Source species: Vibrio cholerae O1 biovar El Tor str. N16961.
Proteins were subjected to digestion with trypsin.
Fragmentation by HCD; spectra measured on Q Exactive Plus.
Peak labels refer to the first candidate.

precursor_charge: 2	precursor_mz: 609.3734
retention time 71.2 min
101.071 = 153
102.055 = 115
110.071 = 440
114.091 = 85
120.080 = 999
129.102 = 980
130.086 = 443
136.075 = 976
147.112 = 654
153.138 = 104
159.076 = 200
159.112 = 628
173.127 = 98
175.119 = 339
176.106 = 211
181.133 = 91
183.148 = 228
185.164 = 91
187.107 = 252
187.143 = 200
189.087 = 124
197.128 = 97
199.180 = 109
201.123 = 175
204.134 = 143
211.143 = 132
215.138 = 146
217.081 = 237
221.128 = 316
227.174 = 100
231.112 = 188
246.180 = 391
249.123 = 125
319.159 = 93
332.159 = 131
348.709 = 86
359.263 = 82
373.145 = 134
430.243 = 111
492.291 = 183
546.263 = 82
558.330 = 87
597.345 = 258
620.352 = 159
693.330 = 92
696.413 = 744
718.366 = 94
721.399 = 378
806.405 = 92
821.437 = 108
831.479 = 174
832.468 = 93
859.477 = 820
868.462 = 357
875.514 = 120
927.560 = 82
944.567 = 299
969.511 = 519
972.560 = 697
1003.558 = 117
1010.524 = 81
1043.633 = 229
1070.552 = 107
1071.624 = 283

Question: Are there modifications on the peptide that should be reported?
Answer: None to report.

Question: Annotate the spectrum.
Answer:
y(1)-H2O 129.102
y(1)-NH3 130.086
imm. Y 136.075
y(1) 147.112
y(2) 246.180
b(7)²⁺ 348.709
y(3) 359.263
b(8)²⁺ 430.243
b(6) 597.345
b(7) 696.413
a(8) 831.479
b(8) 859.477
a(9) 944.567
b(9) 972.560
a(10) 1043.633
b(10) 1071.624

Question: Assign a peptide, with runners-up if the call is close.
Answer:
* RANVGVVYLVK (95%)

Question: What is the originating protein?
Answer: Na(+)-translocating NADH-quinone reductase subunit C (nqrC, P0C6E0), residues 118 to 128.

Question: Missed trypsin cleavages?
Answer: Yes, 1: after R1.

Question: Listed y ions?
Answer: y1, y2 and y3.

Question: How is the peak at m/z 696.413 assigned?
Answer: m/z 696.413 is labelled b(7), which refers to the first 7 residues (RANVGVV), charge 1+.